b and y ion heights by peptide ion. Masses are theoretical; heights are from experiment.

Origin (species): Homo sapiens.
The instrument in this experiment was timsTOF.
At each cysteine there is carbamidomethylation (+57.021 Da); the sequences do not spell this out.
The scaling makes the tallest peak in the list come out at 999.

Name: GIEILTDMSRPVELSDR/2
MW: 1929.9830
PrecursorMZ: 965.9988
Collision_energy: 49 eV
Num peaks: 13
290.146 790 y2
300.155 619 b3
377.178 681 y3
413.239 325 b4
490.262 999 y4
526.324 302 b5
619.305 503 y5
742.398 666 b7
815.426 859 y7
1116.572 108 b10
1189.599 77 y10
1405.674 449 y12
1441.736 387 b13

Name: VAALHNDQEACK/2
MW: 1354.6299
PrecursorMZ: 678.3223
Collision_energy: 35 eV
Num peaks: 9
242.150 644 b3
492.293 599 b5
606.336 999 b6
849.421 500 b8
864.352 855 y7
978.464 533 b9
1001.411 533 y8
1185.532 566 y10
1209.532 533 b11

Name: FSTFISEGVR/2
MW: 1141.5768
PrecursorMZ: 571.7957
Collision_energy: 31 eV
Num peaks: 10
235.108 369 b2
331.209 176 y3
336.155 250 b3
460.251 323 y4
483.224 360 b4
547.283 999 y5
660.367 553 y6
807.436 201 y7
908.484 258 y8
995.516 258 y9

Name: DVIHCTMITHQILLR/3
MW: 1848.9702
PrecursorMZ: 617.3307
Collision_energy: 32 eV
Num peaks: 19
390.248 394 y6++
401.287 416 y3
440.772 999 y7++
465.246 321 b4
514.371 343 y4
562.834 598 y9++
625.276 467 b5
642.430 532 y5
668.810 992 b11++
693.373 591 y11++
726.324 539 b6
761.903 292 y12++
779.489 663 y6
818.445 678 y13++
857.364 365 b7
880.536 328 y7
970.448 357 b8
993.620 292 y8
1071.496 277 b9

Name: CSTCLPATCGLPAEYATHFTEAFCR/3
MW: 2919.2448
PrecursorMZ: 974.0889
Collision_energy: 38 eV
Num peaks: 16
349.118 752 b3
509.148 495 b4
620.282 999 y10++
622.232 702 b5
682.298 435 y5
766.335 969 y12++
790.322 544 b7
850.380 554 y14++
891.370 643 b8
906.922 742 y15++
930.414 534 y7
1101.491 939 y19++
1150.017 702 y20++
1221.506 346 b11
1286.574 445 y22++
1518.639 336 b14

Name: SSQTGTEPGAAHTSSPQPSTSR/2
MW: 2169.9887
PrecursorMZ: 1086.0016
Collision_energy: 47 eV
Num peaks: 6
175.119 176 y1
845.364 783 b9
859.427 999 y8
1047.506 255 y10
1124.497 215 b12
1480.714 529 y15

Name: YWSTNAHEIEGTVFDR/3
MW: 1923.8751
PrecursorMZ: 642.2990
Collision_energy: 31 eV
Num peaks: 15
350.150 417 b2
437.214 771 y3
495.209 708 b8++
536.283 367 y4
637.312 360 y11++
637.330 63 y5
694.334 392 y12++
694.352 651 y6
744.841 689 b13++
788.374 999 y14++
823.394 367 y7
881.413 297 y15++
936.479 354 y8
989.411 234 b8
1065.521 405 y9

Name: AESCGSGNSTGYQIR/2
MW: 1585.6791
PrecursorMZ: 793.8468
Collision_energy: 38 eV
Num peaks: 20
288.119 937 b3
288.203 386 y2
416.262 317 y3
448.150 448 b4
505.171 393 b5
579.325 730 y4
592.203 393 b6
636.346 979 y5
649.225 772 b7
737.394 627 y6
763.268 276 b8
824.426 310 y7
938.469 606 y8
995.490 999 y9
1008.369 344 b11
1082.522 172 y10
1139.544 351 y11
1171.432 365 b12
1299.575 262 y12
1386.607 310 y13

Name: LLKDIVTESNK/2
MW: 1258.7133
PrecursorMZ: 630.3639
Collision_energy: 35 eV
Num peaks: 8
477.230 659 y4
583.381 829 b5
677.346 999 y6
790.430 773 y7
905.457 207 y8
999.572 829 b9
1033.552 603 y9
1146.636 170 y10

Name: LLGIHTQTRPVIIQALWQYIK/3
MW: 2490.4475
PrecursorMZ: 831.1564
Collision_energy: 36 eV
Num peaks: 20
284.197 538 b3
423.260 568 y3
534.340 424 b5
551.319 363 y4
608.862 833 b11++
635.388 492 b6
665.404 764 b12++
736.437 424 y12++
737.398 500 y5
821.494 999 b15++
878.036 507 b16++
921.519 522 y7
929.041 182 y15++
971.075 379 b17++
979.565 538 y16++
1020.595 348 b9
1048.094 885 y17++
1049.578 416 y8
1116.636 447 b19++
1133.147 741 y19++